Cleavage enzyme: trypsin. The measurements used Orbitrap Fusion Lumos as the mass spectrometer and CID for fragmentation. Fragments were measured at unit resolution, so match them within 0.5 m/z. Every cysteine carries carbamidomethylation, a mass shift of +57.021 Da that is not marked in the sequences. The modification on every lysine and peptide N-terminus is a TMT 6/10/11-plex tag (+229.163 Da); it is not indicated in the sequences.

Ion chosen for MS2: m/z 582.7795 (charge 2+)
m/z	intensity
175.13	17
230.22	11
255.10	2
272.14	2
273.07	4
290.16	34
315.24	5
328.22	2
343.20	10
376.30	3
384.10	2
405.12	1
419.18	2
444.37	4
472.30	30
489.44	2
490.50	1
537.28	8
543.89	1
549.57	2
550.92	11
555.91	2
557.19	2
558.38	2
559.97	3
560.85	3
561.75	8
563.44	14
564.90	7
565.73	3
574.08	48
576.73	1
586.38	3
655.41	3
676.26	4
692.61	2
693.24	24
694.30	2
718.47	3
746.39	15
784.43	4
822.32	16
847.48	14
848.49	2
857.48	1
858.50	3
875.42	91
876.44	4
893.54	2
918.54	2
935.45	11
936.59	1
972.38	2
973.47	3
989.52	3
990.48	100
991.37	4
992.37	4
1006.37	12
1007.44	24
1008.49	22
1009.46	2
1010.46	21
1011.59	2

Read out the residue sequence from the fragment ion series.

The neutral mass of the precursor (m/z 582.7795, 2+) is 1163.544 Da.

y series, read from the C-terminus, beginning at water plus a proton (19.018):
y1 175.13: +156.11 = R
y2 290.16: +115.03 = D
y3 419.18: +129.02 = E
y5 693.24: +274.06 = possibly C(+57.02) + N, or H + H (order not shown)
y6 822.32: +129.08 = E
Beyond the last y ion, up to the whole peptide (MH+): 342.23 = L/I with the terminal +229.16

b ladder, read from the N-terminal end, beginning with a proton (1.007):
b1 343.20: +342.19 = L/I with the terminal +229.16
b2 472.30: +129.10 = E
b3 586.38: +114.08 = N
b4 746.39: +160.01 = C(+57.02)
b5 875.42: +129.03 = E
b6 990.48: +115.06 = D
Interval from the last b ion to the full peptide (MH+ less H2O): 156.06 = R

For the matched peptide, LENCEDR, the calculated mass is 1163.544 Da. Note that the steps do not separate L from I.

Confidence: 0.99
Assigned peaks:
m/z 175.13: y1
m/z 290.16: y2
m/z 419.18: y3
m/z 693.24: y5
m/z 822.32: y6
m/z 343.20: b1
m/z 472.30: b2
m/z 586.38: b3
m/z 746.39: b4
m/z 875.42: b5
m/z 990.48: b6
m/z 273.07: y2-NH3
m/z 676.26: y5-NH3
m/z 858.50: b5-NH3
m/z 973.47: b6-NH3
m/z 315.24: a1
m/z 444.37: a2
m/z 718.47: a4
m/z 847.48: a5
m/z 574.08: p-H2O²⁺
m/z 694.30: y5 isotope
m/z 876.44: b5 isotope
m/z 991.37: b6 isotope